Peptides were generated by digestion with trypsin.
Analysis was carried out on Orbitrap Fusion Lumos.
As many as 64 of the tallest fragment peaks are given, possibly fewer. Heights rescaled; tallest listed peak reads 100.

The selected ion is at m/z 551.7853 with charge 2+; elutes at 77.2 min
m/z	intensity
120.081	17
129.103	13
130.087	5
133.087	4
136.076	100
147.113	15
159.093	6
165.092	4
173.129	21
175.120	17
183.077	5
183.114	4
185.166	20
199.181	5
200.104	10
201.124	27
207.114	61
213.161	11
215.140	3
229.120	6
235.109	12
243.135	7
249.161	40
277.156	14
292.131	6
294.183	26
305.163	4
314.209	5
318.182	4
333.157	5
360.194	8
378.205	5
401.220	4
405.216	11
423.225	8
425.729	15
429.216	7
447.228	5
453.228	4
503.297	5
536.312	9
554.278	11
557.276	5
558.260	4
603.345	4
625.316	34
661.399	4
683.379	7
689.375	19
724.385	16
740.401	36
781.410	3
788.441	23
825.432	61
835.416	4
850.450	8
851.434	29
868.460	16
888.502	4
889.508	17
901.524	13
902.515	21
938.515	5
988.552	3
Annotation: {"147.113": "y1", "294.183": "y2", "423.225": "y3", "536.312": "y4", "683.379": "y5", "740.401": "y6", "868.460": "y7", "235.109": "b2", "129.103": "y1-H2O", "130.087": "y1-NH3", "277.156": "y2-NH3", "405.216": "y3-H2O", "850.450": "y7-H2O", "851.434": "y7-NH3", "425.729": "y7-H2O++", "207.114": "a2", "215.140": "LE-CO internal", "243.135": "LE internal", "292.131": "YQ internal", "318.182": "GFL internal", "333.157": "QGF internal", "447.228": "GFLE internal", "120.081": "F immonium", "136.076": "Y immonium"}
Candidates: {"AYQGFLEFK": 0.99}
Formula: C54H75N11O14
Calculated monoisotopic mass: 1101.5495 Da
Error: +5.9 ppm
Matched intensity: 48%
Backbone bonds with an ion: 7 of 8
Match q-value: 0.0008
Precursor neutral mass: 1101.556 Da
Residues the ladder does not order: A1-Y2